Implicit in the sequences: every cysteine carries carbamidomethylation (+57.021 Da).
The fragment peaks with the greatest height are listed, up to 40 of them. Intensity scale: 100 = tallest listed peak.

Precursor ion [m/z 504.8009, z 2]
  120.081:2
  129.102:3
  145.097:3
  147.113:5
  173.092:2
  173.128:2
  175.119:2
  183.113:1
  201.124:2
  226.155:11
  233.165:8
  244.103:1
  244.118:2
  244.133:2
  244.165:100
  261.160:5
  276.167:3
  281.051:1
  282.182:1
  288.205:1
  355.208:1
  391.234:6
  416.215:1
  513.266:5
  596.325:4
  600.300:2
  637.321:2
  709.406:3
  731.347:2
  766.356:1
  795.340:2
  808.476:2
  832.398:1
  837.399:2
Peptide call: VTVLGHVQR
Estimated confidence: 90%
Share of listed intensity explained: 9%
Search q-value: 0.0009
Residues the ladder does not order: V1-T2, G5-Q8
Peak identities:
175.119,y1
596.325,y5
709.406,y6
355.208,y6++
808.476,y7
201.124,b2
183.113,b2-H2O
282.182,b3-H2O
173.128,a2

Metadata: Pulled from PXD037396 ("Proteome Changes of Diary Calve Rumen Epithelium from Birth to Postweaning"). This one is from Bos taurus. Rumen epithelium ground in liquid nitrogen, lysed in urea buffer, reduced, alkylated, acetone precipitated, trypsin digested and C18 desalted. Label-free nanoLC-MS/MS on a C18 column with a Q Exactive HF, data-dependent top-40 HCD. Proteins were digested with trypsin. Acquisition details: instrument Q Exactive HF, fragmentation HCD.